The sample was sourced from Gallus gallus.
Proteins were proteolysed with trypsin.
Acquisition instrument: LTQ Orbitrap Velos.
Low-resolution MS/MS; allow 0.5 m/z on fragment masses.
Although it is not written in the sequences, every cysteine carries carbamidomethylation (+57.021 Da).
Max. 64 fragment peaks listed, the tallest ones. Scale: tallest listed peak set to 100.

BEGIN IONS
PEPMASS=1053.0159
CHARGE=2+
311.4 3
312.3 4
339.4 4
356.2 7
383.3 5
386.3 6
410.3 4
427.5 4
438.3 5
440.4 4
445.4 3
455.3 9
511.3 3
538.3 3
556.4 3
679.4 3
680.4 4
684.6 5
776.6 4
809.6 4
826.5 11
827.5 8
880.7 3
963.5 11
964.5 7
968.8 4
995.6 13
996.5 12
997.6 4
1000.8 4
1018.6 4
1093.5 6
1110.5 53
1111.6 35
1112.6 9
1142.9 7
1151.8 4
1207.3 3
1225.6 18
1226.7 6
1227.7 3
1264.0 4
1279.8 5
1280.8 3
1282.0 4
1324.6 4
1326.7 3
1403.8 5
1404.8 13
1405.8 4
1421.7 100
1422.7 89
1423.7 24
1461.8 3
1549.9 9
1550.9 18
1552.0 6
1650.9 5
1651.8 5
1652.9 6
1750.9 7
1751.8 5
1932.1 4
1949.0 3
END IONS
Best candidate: AVGQVTKPVDFHFCTENR [0.99]
Modified residues: only the fixed ones | Precursor mass error: +0.6 ppm | Bonds covered: 10 of 17 | Measured neutral mass: 2104.017 Da | Residues whose order the peaks leave open: A1-Q4, C14-R18
Peak assignments: y5 at 679.4 | y6 at 826.5 | y7 at 963.5 | y8 at 1110.5 | y9 at 1225.6 | y10 at 1324.6 | y11 at 1421.7 | y12 at 1549.9 | y13 at 1650.9 | b4 at 356.2 | b5 at 455.3 | b6 at 556.4 | b7 at 684.6 | b9 at 880.7 | b10 at 995.6 | b12 at 1279.8 | y8-NH3 at 1093.5 | y11-H2O at 1403.8 | y11-NH3 at 1404.8 | b4-NH3 at 339.4 | b5-NH3 at 438.3 | b6-H2O at 538.3 | a5 at 427.5 | y7 iso1 at 964.5 | y8 iso1 at 1111.6 | y9 iso1 at 1226.7 | b12 iso1 at 1280.8 | y11-NH3 iso1 at 1405.8 | y11 iso1 at 1422.7 | y13 iso1 at 1651.8